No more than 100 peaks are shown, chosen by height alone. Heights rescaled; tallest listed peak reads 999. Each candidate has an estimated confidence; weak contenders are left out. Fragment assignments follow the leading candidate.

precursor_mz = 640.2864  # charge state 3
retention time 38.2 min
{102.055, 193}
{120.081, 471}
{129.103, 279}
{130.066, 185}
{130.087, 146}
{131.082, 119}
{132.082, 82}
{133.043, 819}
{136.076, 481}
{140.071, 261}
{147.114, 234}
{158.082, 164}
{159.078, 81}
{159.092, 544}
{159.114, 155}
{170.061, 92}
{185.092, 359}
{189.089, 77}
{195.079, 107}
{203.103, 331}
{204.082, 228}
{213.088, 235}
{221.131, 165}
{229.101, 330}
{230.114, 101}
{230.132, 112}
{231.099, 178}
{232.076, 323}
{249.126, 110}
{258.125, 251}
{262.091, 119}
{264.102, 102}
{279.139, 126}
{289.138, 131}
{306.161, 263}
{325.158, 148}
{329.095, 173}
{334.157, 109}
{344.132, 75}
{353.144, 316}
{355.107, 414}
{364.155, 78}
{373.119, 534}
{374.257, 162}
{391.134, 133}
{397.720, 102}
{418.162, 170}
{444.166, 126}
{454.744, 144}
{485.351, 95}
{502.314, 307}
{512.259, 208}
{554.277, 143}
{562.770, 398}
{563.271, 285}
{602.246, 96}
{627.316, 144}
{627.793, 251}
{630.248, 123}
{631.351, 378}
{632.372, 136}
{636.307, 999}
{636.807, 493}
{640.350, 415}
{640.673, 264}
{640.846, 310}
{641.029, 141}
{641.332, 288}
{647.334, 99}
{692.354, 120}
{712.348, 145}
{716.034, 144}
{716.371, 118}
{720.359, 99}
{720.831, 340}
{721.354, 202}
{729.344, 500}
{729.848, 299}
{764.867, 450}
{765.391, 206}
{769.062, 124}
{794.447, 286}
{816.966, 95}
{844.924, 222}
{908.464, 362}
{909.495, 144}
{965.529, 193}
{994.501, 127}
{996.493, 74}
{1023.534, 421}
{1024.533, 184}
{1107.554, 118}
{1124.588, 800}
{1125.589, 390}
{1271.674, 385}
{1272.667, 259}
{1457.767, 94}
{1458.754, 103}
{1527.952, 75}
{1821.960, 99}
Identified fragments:
- y1 +K, 147.114
- y3 +AR, 374.257
- y4 +Q, 502.314
- y5 +E, 631.351
- y6++ +Y, 397.720
- y7 +N, 908.464
- y9++ +TD, 562.770
- y10++ +F, 636.307
- y11++ +W, 729.344
- y12++ +A, 764.867
- b2 +ET, 231.099
- b3 +C[+57.0215], 391.134
- y1-H2O, 129.103
- y1-NH3, 130.087
- y10-NH3++, 627.793
- y11-NH3++, 720.831
- b2-H2O, 213.088
- b3-H2O, 373.119
- b4-H2O, 444.166
- b5-H2O, 630.248
- a1, 102.055
- a2, 203.103
- internal-FTD, 364.155
- Imm-F, 120.081
- Imm-C(cam), 133.043
- Imm-Y, 136.076
- Imm-W, 159.092
- y9++ M+1, 563.271
- y10++ M+1, 636.807
- y11++ M+1, 729.848
Peptide matches: {"ETC[+57.0215]AWFTDNYEQARK": "very high"}
Modified residues: carbamidomethylation on C3 | Molecular formula: C83H119N23O28S | Monoisotopic mass: 1917.8316 Da | Precursor mass error: +3.0 ppm | Cleavages seen: 11 of 14 | Source protein: GDP-L-fucose synthase (GFUS, Q13630) | Protein positions: 307-321 | Protein's organism: Homo sapiens | Order not shown by the fragments: E1-T2, T7-D8, A13-R14

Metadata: Source species: Homo sapiens. Proteins were subjected to digestion with trypsin. Fragmentation was done with HCD.